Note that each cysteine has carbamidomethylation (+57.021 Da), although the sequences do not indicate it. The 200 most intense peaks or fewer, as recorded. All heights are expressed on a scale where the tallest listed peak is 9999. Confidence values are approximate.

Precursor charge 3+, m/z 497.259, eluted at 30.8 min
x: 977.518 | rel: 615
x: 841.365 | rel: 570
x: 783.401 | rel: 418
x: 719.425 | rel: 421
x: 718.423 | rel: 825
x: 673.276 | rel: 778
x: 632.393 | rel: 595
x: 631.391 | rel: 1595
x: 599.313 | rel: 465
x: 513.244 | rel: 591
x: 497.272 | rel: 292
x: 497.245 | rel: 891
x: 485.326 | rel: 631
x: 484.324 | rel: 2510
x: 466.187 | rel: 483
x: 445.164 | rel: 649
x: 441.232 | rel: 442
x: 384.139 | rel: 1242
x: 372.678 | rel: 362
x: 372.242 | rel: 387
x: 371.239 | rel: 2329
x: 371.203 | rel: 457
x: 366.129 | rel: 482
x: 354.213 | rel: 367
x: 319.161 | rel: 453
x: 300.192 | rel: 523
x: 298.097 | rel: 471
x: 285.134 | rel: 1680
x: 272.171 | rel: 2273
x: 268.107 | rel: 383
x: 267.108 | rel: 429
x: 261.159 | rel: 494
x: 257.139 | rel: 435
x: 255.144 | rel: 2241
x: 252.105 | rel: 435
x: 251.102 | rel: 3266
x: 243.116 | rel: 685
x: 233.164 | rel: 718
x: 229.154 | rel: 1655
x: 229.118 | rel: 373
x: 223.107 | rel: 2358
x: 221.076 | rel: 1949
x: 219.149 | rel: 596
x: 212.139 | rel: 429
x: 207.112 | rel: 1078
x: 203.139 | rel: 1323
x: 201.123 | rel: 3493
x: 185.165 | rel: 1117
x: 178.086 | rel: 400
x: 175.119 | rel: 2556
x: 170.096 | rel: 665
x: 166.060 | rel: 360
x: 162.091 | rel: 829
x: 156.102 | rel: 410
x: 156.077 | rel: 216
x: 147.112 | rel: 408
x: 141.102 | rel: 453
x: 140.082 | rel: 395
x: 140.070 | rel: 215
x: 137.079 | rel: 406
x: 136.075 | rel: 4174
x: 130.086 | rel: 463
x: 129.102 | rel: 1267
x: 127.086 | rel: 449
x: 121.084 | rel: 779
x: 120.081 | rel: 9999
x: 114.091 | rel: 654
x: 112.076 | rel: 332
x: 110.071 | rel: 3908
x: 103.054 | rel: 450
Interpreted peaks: 175.119 y1 +R; 272.171 y2 +P; 371.239 y3 +V; 484.324 y4 +I; 631.391 y5 +F; 718.423 y6 +S; 977.518 y8 +CV; 229.118 b2 +DL; 513.244 b4 +FH; 673.276 b5 +C; 255.144 y2-NH3; 354.213 y3-NH3; 841.365 b7-H2O; 201.123 a2; 233.164 internal LF-CO; 257.139 internal FH-CO; 261.159 internal LF; 285.134 internal FH; 298.097 internal HC; 445.164 internal FHC; 110.071 Imm-H; 120.081 Imm-F; 121.084 Imm-F isotope; 372.242 y3 isotope; 485.326 y4 isotope; 632.393 y5 isotope; 719.425 y6 isotope
Interpretation: DLFHCVSFIVPR - 99%
Molecular formula: C69H104N18O17S
Calculated monoisotopic mass: 1488.7548 Da
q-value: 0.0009
From protein: Alpha-2-macroglobulin (A2M, F6RI47)
Location: 82-93
Organism: Equus caballus
Observed mass: 1488.755 Da

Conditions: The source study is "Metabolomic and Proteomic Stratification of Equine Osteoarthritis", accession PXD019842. Species: Equus caballus. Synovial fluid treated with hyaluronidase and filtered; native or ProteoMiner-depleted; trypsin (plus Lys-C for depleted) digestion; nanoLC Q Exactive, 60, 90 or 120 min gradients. Recorded for this sample: material: synovial fluid; extract: ProteoMiner depleted. Cleavage enzyme: trypsin. Measurements were performed with Q Exactive as the instrument.